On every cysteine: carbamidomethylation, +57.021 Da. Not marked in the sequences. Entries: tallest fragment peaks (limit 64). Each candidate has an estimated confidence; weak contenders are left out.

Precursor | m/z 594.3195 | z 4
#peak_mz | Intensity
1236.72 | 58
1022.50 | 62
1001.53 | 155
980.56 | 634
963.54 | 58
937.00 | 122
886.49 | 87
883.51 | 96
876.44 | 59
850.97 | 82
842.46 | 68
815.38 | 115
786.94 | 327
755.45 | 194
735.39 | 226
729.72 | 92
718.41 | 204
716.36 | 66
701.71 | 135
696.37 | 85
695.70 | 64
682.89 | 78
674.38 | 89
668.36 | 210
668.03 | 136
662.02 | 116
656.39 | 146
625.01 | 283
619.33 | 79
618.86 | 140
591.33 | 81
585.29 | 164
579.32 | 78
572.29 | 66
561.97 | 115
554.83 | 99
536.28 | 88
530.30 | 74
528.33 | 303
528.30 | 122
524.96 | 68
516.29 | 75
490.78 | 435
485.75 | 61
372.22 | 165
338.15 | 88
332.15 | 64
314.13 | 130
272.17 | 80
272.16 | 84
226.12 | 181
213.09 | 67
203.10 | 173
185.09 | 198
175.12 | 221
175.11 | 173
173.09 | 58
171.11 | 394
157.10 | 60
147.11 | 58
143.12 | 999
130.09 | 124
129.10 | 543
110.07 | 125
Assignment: AVTTETAQHAQGAKPQVQPQKR
Reliability: 0.99
Modifications: none; Theoretical neutral mass: 2373.2513 Da; Precursor mass error: -1.0 ppm; Share of listed intensity explained: 74%; Taxon: Homo sapiens; Residues whose order the peaks leave open: A1-V2, G12-A13, P19-K21
Fragment ions: a2 at 143.12, y8 at 980.56, y8(2+) at 490.78, b2 at 171.11, y14(2+) at 786.94, y4 at 528.33, y17(3+) at 625.01, y20(3+) at 735.39, y1 at 175.12, y18(3+)+i at 668.36, y13(2+) at 718.41, internal TT-18 at 185.09, y6 at 755.45, internal PQ at 226.12, internal TT-28 at 175.11, internal TT at 203.10, b6-18 at 585.29, y18(2+) at 1001.53, y5 at 656.39, y11(2+) at 618.86, y18(3+) at 668.03, y19(3+) at 701.71, internal TTE-18 at 314.13, imm. H at 110.07, y17(2+) at 937.00, y9(2+) at 554.83, y7 at 883.51, y12-17(2+) at 674.38, y16(2+) at 886.49, b3 at 272.16, y15(2+) at 850.97, y16(3+) at 591.33, y12(2+) at 682.89, y15-17(2+) at 842.46, y14(3+) at 524.96, internal TTE at 332.15, y11 at 1236.72, internal TA at 173.09, y8-17 at 963.54

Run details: The sample was taken from Homo sapiens. Precursor fragmentation: HCD.